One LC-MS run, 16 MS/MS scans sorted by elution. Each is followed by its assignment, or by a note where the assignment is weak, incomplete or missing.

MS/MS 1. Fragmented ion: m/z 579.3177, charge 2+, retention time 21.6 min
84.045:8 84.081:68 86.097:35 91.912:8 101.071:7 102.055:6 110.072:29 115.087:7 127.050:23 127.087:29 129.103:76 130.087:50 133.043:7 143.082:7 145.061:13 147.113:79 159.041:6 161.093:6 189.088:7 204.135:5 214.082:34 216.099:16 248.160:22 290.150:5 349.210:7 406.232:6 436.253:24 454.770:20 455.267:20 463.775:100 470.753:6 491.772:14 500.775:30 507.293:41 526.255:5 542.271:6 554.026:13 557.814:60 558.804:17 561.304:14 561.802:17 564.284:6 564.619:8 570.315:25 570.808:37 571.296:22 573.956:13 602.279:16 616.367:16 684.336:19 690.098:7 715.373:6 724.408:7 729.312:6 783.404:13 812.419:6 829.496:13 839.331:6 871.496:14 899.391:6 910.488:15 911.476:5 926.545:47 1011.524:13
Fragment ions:
84.081 → immonium K-NH3
86.097 → immonium L/I
129.103 → y1-H2O
130.087 → y1-NH3
145.061 → b1
147.113 → y1
214.082 → b2-H2O
248.160 → y2
349.210 → y3
406.232 → y4
454.770 → y9-H2O++
455.267 → y9-NH3++
463.775 → y9++
507.293 → y10++
542.271 → b5
570.315 → p-H2O++
570.808 → p-NH3++
616.367 → y6
829.496 → y8
910.488 → b9
926.545 → y9
1011.524 → b10
Best candidate: [Carbamyl]-TSPGRPLGTTK
Confidence: very strong
Precursor mass error: +0.7 ppm
Cleavages seen: 8 of 10
Observed mass: 1156.621 Da
Residues whose order the peaks leave open: G4-R5, P6-L7

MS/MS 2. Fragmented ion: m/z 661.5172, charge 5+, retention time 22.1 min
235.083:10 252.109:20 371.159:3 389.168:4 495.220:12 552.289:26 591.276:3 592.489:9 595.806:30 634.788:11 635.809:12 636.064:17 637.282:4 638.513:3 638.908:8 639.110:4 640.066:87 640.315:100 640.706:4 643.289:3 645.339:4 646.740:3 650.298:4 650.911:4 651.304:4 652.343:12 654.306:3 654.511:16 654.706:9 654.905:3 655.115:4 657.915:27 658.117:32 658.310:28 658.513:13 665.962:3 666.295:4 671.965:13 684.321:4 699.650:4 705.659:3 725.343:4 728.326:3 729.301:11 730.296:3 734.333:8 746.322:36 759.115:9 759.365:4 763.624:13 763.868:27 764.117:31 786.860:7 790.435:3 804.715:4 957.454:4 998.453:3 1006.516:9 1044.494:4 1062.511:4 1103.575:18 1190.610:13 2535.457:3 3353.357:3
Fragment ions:
235.083 → b2-NH3
252.109 → b2
371.159 → b3-H2O
389.168 → b3
495.220 → internal HELD
552.289 → y10++
595.806 → y11++
645.339 → y12++
654.306 → b10-NH3++
657.915 → p-NH3^5
658.117 → p-NH3^5 isotope
671.965 → b17+++
729.301 → b6-NH3
746.322 → b6
790.435 → y7
1006.516 → y9
1103.575 → y10
1190.610 → y11
Best candidate: NHHELDHRERESSANNSVSPSESLRASEK via the M+1 peak
Confidence: strong
Cleavages seen: 8 of 28
Observed mass: 3302.550 Da (M+1 peak)
Residues whose order the peaks leave open: N1-H2, E4-D6, H7-S17, S21-E22, S23-K29

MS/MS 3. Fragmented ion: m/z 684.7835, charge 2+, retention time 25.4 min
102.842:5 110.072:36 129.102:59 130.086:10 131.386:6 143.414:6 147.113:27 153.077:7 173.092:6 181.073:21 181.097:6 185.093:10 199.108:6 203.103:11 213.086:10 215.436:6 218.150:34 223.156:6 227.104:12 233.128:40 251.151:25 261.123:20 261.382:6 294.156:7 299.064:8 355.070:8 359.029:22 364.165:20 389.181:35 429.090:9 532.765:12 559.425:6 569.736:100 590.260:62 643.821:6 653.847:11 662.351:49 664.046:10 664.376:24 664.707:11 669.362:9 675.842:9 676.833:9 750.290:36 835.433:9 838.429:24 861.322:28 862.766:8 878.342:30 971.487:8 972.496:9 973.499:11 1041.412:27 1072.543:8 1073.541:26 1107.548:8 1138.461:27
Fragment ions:
129.102 → y1-H2O
130.086 → y1-NH3
147.113 → y1
203.103 → a2
213.086 → b2-H2O
364.165 → y3
389.181 → internal PYQ
569.736 → y9++
590.260 → y5
750.290 → y6
861.322 → y7-NH3
878.342 → y7
1041.412 → y8
1138.461 → y9
Best candidate: ETPYQC[Carbamidomethyl]PEC[Carbamidomethyl]GK
Confidence: very strong
Precursor mass error: +2.8 ppm
Cleavages seen: 7 of 10
Observed mass: 1367.552 Da
Residues whose order the peaks leave open: E1-T2, P7-E8, C9-G10

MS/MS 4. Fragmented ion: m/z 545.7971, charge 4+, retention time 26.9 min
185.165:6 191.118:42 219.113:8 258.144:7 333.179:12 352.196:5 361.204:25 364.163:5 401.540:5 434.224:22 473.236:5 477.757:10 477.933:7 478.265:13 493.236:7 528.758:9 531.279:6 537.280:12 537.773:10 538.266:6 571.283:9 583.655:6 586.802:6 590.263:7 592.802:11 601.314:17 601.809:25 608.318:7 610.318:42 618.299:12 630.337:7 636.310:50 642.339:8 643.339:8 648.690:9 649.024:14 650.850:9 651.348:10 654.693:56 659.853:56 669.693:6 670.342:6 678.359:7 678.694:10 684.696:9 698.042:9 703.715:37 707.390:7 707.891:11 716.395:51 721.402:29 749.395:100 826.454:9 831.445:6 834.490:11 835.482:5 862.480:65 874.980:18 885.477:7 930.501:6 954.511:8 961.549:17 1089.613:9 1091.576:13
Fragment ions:
191.118 → a2
219.113 → b2
258.144 → y2-H2O
333.179 → y3
434.224 → y4
477.757 → y8++
477.933 → y12+++
537.280 → y9-H2O++
537.773 → y9-NH3++
571.283 → y5
601.314 → y10-H2O++
601.809 → y10-NH3++
608.318 → a6
610.318 → y10++
618.299 → b6-H2O
636.310 → b6
650.850 → y11-H2O++
651.348 → y11-H2O++ isotope
654.693 → y17+++
659.853 → y11++
678.694 → b18+++
703.715 → y18+++
707.390 → y12-H2O++
707.891 → y12-H2O++ isotope
716.395 → y12++
721.402 → a7
749.395 → b7
826.454 → y7
862.480 → b8
954.511 → y8
961.549 → b9
1089.613 → b10
1091.576 → y9
Best candidate: AFSRSSILVQHQRVHTGEK
Confidence: very strong
Precursor mass error: -0.8 ppm
Cleavages seen: 13 of 18
Observed mass: 2179.159 Da
Residues whose order the peaks leave open: S3-S6, R13-V14, G17-E18

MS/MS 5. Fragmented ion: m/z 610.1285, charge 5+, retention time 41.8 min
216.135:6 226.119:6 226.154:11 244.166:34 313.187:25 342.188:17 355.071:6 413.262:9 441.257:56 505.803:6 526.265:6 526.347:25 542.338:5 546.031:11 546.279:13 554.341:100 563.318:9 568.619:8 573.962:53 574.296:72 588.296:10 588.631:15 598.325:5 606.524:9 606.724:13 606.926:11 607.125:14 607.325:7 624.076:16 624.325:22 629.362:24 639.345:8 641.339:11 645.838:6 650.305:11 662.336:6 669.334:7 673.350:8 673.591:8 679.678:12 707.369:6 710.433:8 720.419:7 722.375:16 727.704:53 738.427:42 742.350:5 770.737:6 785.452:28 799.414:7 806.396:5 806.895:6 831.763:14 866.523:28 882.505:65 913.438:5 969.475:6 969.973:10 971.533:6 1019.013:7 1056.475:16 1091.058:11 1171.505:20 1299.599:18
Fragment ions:
216.135 → internal SK
226.154 → y2-H2O
244.166 → y2
313.187 → internal PSK
342.188 → b3
413.262 → a4
441.257 → b4
505.803 → y10++
526.265 → internal PGVSGQ
526.347 → a5
554.341 → b5
563.318 → y11++
606.524 → p-H2O^5
606.724 → p-NH3^5
606.926 → p-NH3^5 isotope
607.125 → p-NH3^5 2nd isotope
607.325 → p-NH3^5 3rd isotope
629.362 → y6
641.339 → b17+++
679.678 → b18+++
710.433 → a7
720.419 → b7-H2O
722.375 → b19+++
727.704 → y20+++
738.427 → b7
785.452 → y8
799.414 → y22+++
831.763 → y23+++
866.523 → b8
882.505 → y9
913.438 → y17-NH3++
1019.013 → b18++
1091.058 → y20++
Best candidate: RNAVLPSKPLQDREAMDDKPGVSGQLPK
Confidence: strong
Precursor mass error: +1.0 ppm
Cleavages seen: 12 of 27
Observed mass: 3045.606 Da
Residues whose order the peaks leave open: R1-A3, P9-D17, G21-V22, S23-L26, P27-K28

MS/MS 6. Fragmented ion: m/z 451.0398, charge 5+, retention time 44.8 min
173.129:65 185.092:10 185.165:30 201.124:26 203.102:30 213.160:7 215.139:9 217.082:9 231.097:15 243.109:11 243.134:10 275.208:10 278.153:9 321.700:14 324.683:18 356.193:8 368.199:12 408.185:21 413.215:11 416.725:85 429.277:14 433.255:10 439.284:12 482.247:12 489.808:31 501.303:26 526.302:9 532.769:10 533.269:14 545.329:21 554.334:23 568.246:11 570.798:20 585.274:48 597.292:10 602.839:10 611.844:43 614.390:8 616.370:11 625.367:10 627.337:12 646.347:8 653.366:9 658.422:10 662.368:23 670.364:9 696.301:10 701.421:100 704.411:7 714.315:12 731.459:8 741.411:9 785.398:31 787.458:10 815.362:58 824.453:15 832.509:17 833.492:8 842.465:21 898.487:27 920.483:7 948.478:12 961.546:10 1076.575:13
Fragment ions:
203.102 → a2
231.097 → b2
275.208 → y2
408.185 → b7++
439.284 → y7++
489.808 → y8++
545.329 → y9-H2O++
554.334 → y9++
602.839 → y10-H2O++
611.844 → y10++
653.366 → y11-H2O++
662.368 → y11++
815.362 → b7
Best candidate: TEQRNADLTDETSRLFVKK
Confidence: strong
Precursor mass error: +1.0 ppm
Cleavages seen: 8 of 18
Observed mass: 2250.163 Da
Residues whose order the peaks leave open: T1-E2, Q3-D7, S13-V17

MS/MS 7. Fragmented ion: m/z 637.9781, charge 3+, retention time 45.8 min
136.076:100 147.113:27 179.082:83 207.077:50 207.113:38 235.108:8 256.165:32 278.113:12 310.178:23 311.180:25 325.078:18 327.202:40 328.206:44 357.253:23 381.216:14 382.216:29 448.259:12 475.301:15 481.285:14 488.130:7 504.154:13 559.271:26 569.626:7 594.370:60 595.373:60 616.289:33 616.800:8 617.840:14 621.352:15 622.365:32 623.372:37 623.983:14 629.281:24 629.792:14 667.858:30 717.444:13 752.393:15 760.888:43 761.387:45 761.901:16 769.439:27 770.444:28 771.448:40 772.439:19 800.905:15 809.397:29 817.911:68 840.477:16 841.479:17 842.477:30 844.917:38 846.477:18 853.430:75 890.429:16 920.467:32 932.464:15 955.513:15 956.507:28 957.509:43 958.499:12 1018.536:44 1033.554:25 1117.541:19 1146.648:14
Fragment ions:
136.076 → immonium Y
147.113 → y1
179.082 → a1
207.077 → b1
278.113 → b2
448.259 → y4
667.858 → y12++
717.444 → y6
760.888 → y14++
761.387 → y14++ isotope
809.397 → y15-NH3++
817.911 → y15++
844.917 → y16-NH3++
846.477 → y7
853.430 → y16++
1018.536 → y9
Best candidate: [Carbamyl]-YANGETSKGDELRFGPK
Confidence: very strong
Precursor mass error: +0.1 ppm
Cleavages seen: 9 of 16
Observed mass: 1910.912 Da
Residues whose order the peaks leave open: G4-E5, T6-K8, G9-D10, L12-R13, F14-P16

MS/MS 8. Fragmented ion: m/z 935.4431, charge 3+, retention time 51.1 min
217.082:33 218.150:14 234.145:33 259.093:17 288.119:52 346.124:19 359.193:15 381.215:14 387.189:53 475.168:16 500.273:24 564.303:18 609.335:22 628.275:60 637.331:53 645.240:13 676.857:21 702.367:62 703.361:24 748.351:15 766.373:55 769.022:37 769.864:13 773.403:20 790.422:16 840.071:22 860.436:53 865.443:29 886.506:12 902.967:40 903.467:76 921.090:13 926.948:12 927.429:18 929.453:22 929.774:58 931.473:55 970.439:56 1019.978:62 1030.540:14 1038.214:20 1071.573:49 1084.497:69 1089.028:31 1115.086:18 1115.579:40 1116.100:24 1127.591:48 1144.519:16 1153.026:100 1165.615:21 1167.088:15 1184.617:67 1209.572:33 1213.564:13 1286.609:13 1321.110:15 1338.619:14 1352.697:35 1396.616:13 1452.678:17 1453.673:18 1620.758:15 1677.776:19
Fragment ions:
234.145 → y2
288.119 → b3
359.193 → a4
381.215 → y3
387.189 → b4
500.273 → b5
609.335 → a6
628.275 → y5
637.331 → b6
748.351 → y12++
766.373 → b7
865.443 → b8
929.774 → p-NH3+++
970.439 → y17++
1019.978 → y18++
1084.497 → y19++
1089.028 → b20++
1144.519 → y20-NH3++
1153.026 → y20++
1209.572 → y21++
1396.616 → y11
Best candidate: TGEVLHEVSNGSVVHRLC[Carbamidomethyl]SDSC[Carbamidomethyl]FSK
Confidence: strong
Precursor mass error: +2.0 ppm
Cleavages seen: 11 of 24
Observed mass: 2803.307 Da
Residues whose order the peaks leave open: T1-E3, S9-V13, H15-D20, S21-C22, S24-K25

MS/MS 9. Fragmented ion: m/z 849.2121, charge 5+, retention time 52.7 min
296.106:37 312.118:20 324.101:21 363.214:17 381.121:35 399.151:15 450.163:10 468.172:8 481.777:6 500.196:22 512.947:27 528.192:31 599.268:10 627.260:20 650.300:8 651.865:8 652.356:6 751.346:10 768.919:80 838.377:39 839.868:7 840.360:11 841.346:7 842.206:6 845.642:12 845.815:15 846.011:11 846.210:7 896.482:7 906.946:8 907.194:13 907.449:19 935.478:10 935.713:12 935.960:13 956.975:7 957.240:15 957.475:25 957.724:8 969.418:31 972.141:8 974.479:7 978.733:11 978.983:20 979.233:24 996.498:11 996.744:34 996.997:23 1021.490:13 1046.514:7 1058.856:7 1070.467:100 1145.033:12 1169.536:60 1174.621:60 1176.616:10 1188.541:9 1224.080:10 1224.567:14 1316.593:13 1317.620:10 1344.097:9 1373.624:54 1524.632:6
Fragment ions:
312.118 → b3-H2O
363.214 → internal PHK
399.151 → b4-H2O
481.777 → y8++
512.947 → y13+++
599.268 → b6-H2O
651.865 → y11++
768.919 → y13++
1174.621 → y10
1344.097 → b25-H2O++
Best candidate: EEASSLNSLHLFSSSSNSHNNFISDPHKPDAKRPESFK via the M+1 peak
Confidence: very weak
Other possibilities: EEASSLNSLHLFSSSSN[Deamidated]SHNNFISDPHKPDAKRPESFK [very weak]; EEASSLNSLHLFSSSSNSHN[Deamidated]NFISDPHKPDAKRPESFK [very weak]; EEASSLN[Deamidated]SLHLFSSSSNSHNNFISDPHKPDAKRPESFK [very weak]
Observed mass: 4241.024 Da (M+1 peak)
Likely co-fragmented peptide: C[Carbamidomethyl]YGFVTMSTSDEATK [z=2] - b2 324.101, b3 381.121, b4 528.192, b5 627.260, y6 650.300, y7 751.346, y8 838.377, y9 969.418, y10 1070.467, y11 1169.536, y13 1373.624

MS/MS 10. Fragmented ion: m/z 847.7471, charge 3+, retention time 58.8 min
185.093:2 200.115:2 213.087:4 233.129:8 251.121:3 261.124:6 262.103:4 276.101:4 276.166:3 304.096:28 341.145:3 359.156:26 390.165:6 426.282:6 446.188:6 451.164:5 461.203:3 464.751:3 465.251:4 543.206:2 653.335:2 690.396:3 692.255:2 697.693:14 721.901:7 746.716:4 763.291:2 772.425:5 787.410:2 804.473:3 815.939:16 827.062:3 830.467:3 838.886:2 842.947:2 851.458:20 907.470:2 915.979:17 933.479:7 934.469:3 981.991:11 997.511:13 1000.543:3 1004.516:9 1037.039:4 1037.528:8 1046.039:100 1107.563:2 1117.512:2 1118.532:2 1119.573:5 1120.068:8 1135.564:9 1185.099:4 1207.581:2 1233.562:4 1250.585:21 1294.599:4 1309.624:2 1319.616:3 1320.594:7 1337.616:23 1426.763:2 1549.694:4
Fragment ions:
233.129 → internal PY-CO
261.124 → internal PY
276.101 → a2
304.096 → b2
390.165 → internal PYE
451.164 → b3
461.203 → internal PYEA
697.693 → y19+++
721.901 → y13++
746.716 → y20+++
772.425 → y14++
815.939 → y15++
842.947 → y16-NH3++
851.458 → y16++
907.470 → y17-NH3++
915.979 → y17++
997.511 → y18++
1037.039 → y19-H2O++
1037.528 → y19-NH3++
1046.039 → y19++
1119.573 → y20++
1120.068 → y20++ isotope
1185.099 → y21++
Best candidate: [Carbamyl]-EMFPYEASTPTGISASC[Carbamidomethyl]RRPIK
Confidence: strong
Precursor mass error: +1.7 ppm
Cleavages seen: 9 of 21
Observed mass: 2540.219 Da
Residues whose order the peaks leave open: P10-K22

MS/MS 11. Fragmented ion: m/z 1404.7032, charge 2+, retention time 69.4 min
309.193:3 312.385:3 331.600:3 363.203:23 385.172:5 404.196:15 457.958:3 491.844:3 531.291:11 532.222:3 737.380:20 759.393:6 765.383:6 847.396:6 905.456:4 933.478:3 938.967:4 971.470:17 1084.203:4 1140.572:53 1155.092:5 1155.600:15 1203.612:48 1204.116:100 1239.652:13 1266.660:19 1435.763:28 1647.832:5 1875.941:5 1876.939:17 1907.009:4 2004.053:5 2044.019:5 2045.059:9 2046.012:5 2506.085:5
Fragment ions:
363.203 → internal APPP
385.172 → b4-H2O
404.196 → y3
531.291 → internal PPPAPA
737.380 → a8
765.383 → b8
847.396 → y7
933.478 → b10
1140.572 → y10
1155.092 → y22++
1203.612 → y23++
1204.116 → y23++ isotope
1239.652 → y11
1435.763 → y13
1647.832 → y15
1875.941 → y17
2044.019 → y19
Best candidate: ETTAPPPAPAPMPDPVVPPVSLQDPC[Carbamidomethyl]K
Confidence: strong
Precursor mass error: +1.6 ppm
Cleavages seen: 10 of 26
Observed mass: 2807.392 Da
Residues whose order the peaks leave open: E1-A4, P6-A8, P9-A10, P11-M12, P13-D14, P15-V16, P18-V20, S21-D24, P25-K27

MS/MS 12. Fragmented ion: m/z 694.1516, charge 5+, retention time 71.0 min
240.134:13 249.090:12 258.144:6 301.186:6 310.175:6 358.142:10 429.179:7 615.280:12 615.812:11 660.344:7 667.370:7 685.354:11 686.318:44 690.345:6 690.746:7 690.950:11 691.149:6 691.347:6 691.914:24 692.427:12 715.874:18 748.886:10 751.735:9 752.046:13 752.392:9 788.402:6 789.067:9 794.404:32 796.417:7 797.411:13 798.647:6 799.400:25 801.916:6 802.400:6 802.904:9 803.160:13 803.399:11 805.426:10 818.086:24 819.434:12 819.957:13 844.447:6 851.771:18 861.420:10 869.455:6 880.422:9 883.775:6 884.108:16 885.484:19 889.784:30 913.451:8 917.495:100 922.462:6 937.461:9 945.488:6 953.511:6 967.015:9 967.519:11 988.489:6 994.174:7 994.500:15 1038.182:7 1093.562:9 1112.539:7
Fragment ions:
240.134 → b2-H2O
258.144 → b2
358.142 → internal EPM
429.179 → internal PMEA
615.280 → b5
615.812 → y10++
686.318 → b6
690.345 → p-H2O^5
715.874 → y12++
788.402 → y13-H2O++
794.404 → y20+++
797.411 → y13++
799.400 → b7
818.086 → y21+++
851.771 → y22+++
880.422 → b16++
889.784 → y23+++
913.451 → b8
994.174 → y26+++
994.500 → y26+++ isotope
1093.562 → y9
Best candidate: KEPMEALNTAQGARDFIYSLHSTERSC[Carbamidomethyl]LLK via the M+1 peak
Confidence: strong
Cleavages seen: 13 of 29
Observed mass: 3465.722 Da (M+1 peak)
Residues whose order the peaks leave open: K1-E2, P3-M4, Q11-F16, S19-L20, S22-K30

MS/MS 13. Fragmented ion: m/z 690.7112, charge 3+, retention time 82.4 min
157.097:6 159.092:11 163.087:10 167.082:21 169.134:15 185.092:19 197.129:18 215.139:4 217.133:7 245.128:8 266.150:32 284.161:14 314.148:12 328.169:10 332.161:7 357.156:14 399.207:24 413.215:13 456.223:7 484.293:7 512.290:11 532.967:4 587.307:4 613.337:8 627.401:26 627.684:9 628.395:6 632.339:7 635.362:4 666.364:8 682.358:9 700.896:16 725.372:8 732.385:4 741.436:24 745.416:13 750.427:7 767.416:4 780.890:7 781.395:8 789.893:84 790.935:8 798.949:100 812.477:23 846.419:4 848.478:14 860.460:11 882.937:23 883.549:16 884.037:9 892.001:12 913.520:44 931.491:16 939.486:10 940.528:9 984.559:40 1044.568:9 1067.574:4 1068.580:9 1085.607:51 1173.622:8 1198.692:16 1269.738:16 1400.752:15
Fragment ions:
157.097 → internal PS-CO
163.087 → a1
167.082 → internal PS-H2O
169.134 → internal VP-CO
185.092 → internal PS
197.129 → internal VP
215.139 → internal LT
266.150 → internal PSV-H2O
284.161 → internal PSV
328.169 → internal PVM
357.156 → b3-H2O
399.207 → internal PVMA
456.223 → b4-H2O
512.290 → internal PVMAL
613.337 → internal PVMALT
627.401 → y5
635.362 → y12++
700.896 → y13++
741.436 → y6
750.427 → y14++
798.949 → y15++
812.477 → y7
848.478 → y16++
892.001 → y17++
913.520 → y8
940.528 → y18++
984.559 → y9
1068.580 → y10-NH3
1085.607 → y10
1198.692 → y11
1269.738 → y12
1400.752 → y13
Best candidate: [Carbamyl]-FPSVPVMALTATANPRVQK
Confidence: very strong
Precursor mass error: +1.2 ppm
Cleavages seen: 14 of 18
Observed mass: 2069.112 Da
Residues whose order the peaks leave open: P15-K19

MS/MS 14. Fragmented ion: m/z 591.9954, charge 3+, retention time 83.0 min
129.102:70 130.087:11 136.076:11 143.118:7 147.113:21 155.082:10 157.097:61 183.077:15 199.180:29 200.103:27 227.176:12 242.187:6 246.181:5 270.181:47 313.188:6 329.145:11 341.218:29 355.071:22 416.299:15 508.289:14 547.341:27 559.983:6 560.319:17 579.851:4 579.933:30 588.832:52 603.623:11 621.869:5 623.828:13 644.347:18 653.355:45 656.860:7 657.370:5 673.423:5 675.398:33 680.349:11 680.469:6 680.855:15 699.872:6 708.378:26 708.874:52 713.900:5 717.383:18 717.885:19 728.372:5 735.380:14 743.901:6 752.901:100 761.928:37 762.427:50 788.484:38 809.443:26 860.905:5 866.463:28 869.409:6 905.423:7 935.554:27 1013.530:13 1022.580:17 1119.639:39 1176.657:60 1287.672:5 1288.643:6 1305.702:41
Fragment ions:
129.102 → a1
130.087 → y1-NH3
147.113 → y1
155.082 → internal GP
157.097 → b1
200.103 → internal AQ
242.187 → a2
270.181 → b2
313.188 → internal IAQ
329.145 → internal AQE
341.218 → b3
416.299 → y3
547.341 → y4
560.319 → y9++
588.832 → y10++
644.347 → y11-H2O++
653.355 → y11++
675.398 → y5
708.378 → y12-H2O++
708.874 → y12-NH3++
717.383 → y12++
717.885 → y12++ isotope
743.901 → y13-H2O++
752.901 → y13++
788.484 → y6
809.443 → y14++
935.554 → y7
1022.580 → y8
1119.639 → y9
1176.657 → y10
1305.702 → y11
Best candidate: [Carbamyl]-LIAQEGPSFLQMRIK
Confidence: very strong
Precursor mass error: +2.1 ppm
Cleavages seen: 13 of 14
Observed mass: 1772.964 Da
Residues whose order the peaks leave open: R13-I14

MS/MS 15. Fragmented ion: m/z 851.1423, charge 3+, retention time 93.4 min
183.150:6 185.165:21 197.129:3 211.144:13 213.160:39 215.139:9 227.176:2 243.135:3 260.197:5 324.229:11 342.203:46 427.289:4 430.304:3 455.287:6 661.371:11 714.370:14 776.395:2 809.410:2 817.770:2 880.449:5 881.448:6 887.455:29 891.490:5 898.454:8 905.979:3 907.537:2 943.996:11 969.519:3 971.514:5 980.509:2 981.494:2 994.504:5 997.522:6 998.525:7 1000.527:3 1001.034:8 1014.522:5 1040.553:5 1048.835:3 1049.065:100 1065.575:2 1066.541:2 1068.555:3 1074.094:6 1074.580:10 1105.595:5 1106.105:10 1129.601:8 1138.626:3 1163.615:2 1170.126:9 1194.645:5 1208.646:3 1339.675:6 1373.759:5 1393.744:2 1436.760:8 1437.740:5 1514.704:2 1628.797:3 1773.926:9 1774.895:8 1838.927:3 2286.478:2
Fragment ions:
183.150 → internal IP-CO
185.165 → a2
211.144 → internal IP
213.160 → b2
215.139 → internal LE-CO
227.176 → internal LL
243.135 → internal LE
260.197 → y2
324.229 → internal IPL
342.203 → b3
427.289 → a4
430.304 → y4
455.287 → b4
661.371 → y6
776.395 → y7
887.455 → y16++
943.996 → y17++
1040.553 → y19-NH3++
1049.065 → y19++
1170.126 → y21++
1194.645 → b22-NH3++
Best candidate: VLEIPLLPENSMRAVIDC[Carbamidomethyl]AGILK
Confidence: strong
Precursor mass error: +5.4 ppm
Cleavages seen: 9 of 22
Observed mass: 2550.405 Da
Residues whose order the peaks leave open: V1-L2, P5-L6, P8-I16, C18-A19, G20-I21, L22-K23

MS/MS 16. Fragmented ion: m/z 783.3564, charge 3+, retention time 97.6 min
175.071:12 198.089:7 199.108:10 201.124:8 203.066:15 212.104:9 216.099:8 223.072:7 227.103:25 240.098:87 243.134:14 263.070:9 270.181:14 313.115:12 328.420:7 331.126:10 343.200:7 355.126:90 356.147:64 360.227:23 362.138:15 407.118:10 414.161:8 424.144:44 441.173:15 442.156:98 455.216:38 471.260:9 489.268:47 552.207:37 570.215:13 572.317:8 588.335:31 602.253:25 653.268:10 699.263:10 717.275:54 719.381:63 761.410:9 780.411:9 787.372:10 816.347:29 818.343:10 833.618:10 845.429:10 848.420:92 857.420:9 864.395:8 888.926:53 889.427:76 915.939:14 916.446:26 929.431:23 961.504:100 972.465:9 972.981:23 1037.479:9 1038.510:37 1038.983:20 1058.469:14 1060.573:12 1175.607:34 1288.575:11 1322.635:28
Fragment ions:
175.071 → internal DS-CO
198.089 → internal SQ-H2O
199.108 → internal PE-CO
203.066 → internal DS
216.099 → internal SQ
227.103 → internal PE
240.098 → b2-H2O
243.134 → internal LE
313.115 → internal QDS-H2O
331.126 → internal QDS
343.200 → y3-NH3
355.126 → b3-H2O
356.147 → internal PEE
360.227 → y3
442.156 → b4-H2O
455.216 → internal PEEV
471.260 → y4-H2O
489.268 → y4
570.215 → b5-H2O
588.335 → y5
719.381 → y6
848.420 → y7
961.504 → y8
1037.479 → y18-NH3++
1060.573 → y9
1175.607 → y10
Best candidate: Q[Deamidated]QDSQPEEVMDVLEMVENVK
Confidence: weak
Other possibilities: QQDSQ[Deamidated]PEEVMDVLEMVENVK [very weak]; QQDSQPEEVMDVLEMVENVK via the M+1 peak [very weak]
Observed mass: 2347.047 Da

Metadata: Biological source: Homo sapiens. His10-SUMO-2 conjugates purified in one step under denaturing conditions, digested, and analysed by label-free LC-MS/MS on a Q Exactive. Sample details: strain: U2OS; treatment: untreated; time: 0 h; extract: His10-SUMO-2 conjugate purification (denaturing). Protease: trypsin. Frag. method: HCD.